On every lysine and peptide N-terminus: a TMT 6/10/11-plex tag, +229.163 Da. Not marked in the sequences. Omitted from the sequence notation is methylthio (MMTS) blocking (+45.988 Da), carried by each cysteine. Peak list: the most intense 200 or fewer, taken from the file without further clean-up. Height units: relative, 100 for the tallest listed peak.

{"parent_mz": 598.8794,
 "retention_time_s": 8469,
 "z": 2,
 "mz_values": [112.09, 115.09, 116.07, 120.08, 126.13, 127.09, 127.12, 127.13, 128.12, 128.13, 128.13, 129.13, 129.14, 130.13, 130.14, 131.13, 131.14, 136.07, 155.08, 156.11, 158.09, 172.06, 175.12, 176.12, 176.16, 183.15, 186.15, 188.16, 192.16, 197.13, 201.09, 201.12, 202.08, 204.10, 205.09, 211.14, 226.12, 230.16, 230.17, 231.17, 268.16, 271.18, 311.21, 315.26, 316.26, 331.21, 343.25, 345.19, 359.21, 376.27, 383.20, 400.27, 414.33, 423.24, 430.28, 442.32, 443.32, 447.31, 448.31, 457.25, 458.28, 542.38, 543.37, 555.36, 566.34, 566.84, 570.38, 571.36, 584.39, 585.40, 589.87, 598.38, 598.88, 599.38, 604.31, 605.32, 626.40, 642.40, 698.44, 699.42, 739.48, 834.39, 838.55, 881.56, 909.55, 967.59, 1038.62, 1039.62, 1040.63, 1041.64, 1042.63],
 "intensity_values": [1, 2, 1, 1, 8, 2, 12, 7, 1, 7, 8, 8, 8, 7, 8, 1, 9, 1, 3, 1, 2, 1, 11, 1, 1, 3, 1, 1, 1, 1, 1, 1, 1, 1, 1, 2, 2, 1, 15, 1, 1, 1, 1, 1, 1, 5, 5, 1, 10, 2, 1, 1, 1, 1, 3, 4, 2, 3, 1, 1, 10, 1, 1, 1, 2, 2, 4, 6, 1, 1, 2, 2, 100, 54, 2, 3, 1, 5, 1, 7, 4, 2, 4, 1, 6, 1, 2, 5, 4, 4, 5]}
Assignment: EVIAGPLLR
Estimated probability: 99%
Other candidates: nothing close
Modifications: only the fixed ones
Error: -4.1 ppm
Matched intensity: 81%
Neutral mass: 1195.744 Da
Order not shown by the fragments: P6-L7
Assigned peaks: 112.09 [R-NH3 immonium] | 126.13 [reporter] | 127.09 [internal-GP-CO] | 127.12 [reporter] | 127.13 [reporter] | 128.12 [reporter] | 128.13 [reporter] | 128.13 [reporter] | 129.13 [reporter] | 129.14 [reporter] | 130.13 [reporter] | 130.14 [reporter] | 131.13 [reporter] | 131.14 [reporter] | 155.08 [internal-GP] | 158.09 [y1-NH3] | 175.12 [y1] | 176.12 [y1 iso1] | 183.15 [internal-PL-CO] | 211.14 [internal-PL] | 226.12 [internal-AGP] | 230.17 [whole tag] | 231.17 [whole tag iso1] | 268.16 [internal-GPL] | 271.18 [y2-NH3] | 331.21 [a1] | 359.21 [b1] | 430.28 [a2] | 458.28 [b2] | 543.37 [a3] | 555.36 [y5] | 571.36 [b3] | 589.87 [precursor-H2O 2+] | 598.88 [precursor 2+] | 599.38 [precursor 2+ iso1] | 626.40 [y6] | 642.40 [b4] | 699.42 [b5] | 739.48 [y7] | 838.55 [y8] | 881.56 [a7] | 909.55 [b7]

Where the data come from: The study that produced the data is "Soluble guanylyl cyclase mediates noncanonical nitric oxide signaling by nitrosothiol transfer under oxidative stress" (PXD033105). Species in the dataset: Mus musculus and Rattus norvegicus. enzyme=trypsin. Acquisition was done on Q Exactive HF.